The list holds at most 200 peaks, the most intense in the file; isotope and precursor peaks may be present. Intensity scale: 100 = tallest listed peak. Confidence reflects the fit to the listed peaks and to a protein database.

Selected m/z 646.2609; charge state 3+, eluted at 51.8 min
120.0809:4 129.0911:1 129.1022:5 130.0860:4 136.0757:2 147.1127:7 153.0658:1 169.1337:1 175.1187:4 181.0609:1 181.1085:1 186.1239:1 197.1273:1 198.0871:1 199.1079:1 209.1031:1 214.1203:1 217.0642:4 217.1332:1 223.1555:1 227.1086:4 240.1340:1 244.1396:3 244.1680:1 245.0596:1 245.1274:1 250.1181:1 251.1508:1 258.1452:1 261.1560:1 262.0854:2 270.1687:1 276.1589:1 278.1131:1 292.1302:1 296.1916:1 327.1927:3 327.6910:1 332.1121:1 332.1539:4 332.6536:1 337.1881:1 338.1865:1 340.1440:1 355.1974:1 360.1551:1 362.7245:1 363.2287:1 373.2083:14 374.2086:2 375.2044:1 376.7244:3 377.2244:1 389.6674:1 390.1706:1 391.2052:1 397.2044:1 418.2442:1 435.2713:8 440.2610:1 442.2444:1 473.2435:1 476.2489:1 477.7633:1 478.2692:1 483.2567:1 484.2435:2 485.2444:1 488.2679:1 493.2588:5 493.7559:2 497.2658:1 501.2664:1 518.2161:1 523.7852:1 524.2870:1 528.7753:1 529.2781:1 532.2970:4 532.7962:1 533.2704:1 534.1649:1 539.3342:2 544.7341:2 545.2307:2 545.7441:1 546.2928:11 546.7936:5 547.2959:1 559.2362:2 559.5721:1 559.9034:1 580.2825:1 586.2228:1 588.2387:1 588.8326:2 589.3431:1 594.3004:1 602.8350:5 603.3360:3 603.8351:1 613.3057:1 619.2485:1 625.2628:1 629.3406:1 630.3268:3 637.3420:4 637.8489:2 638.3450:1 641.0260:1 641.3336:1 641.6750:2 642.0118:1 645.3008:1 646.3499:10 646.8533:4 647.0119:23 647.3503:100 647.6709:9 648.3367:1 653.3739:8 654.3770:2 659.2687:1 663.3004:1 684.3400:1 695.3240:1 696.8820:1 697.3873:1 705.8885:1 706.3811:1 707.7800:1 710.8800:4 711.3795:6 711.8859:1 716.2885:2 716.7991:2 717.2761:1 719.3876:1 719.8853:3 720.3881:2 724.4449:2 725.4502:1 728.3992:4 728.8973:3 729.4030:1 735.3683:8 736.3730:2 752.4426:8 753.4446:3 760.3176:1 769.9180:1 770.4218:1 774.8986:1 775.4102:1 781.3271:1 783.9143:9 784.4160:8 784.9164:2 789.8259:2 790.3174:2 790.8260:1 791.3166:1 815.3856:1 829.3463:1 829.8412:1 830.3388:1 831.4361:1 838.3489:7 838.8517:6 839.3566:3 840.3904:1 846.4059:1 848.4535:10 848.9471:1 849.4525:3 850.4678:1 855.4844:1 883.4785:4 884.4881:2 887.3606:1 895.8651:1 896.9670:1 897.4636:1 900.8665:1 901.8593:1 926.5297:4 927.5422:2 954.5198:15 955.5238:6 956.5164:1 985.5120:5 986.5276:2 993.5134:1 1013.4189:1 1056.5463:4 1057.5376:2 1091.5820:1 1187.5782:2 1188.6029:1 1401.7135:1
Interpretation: M(+15.99)NPFNNDYFN(+0.98)GRC(+57.02)DR [0.90]
Elemental formula: C80H113N25O28S2
Monoisotopic mass: 1935.7628 Da
Precursor error: -1.0 ppm
Bonds covered: 8 of 14
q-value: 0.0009
Protein match: Complement component C9 (A0A8C4F532)
Protein positions: 226-240
Species: Dicentrarchus labrax
Residues the ladder does not order: M1-N2, N6-D7, Y8-F9, G11-D14
Fragment ions: 175.12 is y1; 663.30 is y5; 332.15 is y5++; 389.67 is y6++; 544.73 is y8++; 659.27 is y10++; 716.29 is y11++; 789.83 is y12++; 838.35 is y13++; 559.24 is y13+++; 262.09 is b2; 760.32 is y6-H2O; 707.78 is y11-NH3++; 829.35 is y13-H2O++; 198.09 is b2-CH4SO; 245.06 is b2-NH3; 120.08 is immonium F; 136.08 is immonium Y; 332.65 is y5++ isotope; 390.17 is y6++ isotope; 545.23 is y8++ isotope; 559.57 is y13+++ isotope; 559.90 is y13+++ 2nd isotope; 829.84 is y13-H2O++ isotope; 830.34 is y13-H2O++ 2nd isotope; 838.85 is y13++ isotope; 839.36 is y13++ 2nd isotope

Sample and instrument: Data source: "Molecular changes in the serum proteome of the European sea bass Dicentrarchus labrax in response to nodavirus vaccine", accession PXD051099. In terms of species, the sample is from Dicentrarchus labrax. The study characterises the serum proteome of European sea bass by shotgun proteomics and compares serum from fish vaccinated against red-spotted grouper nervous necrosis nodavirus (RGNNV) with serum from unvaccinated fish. Recorded for this sample: material: blood serum. Protease: trypsin. MS/MS acquired on Orbitrap Exploris 480.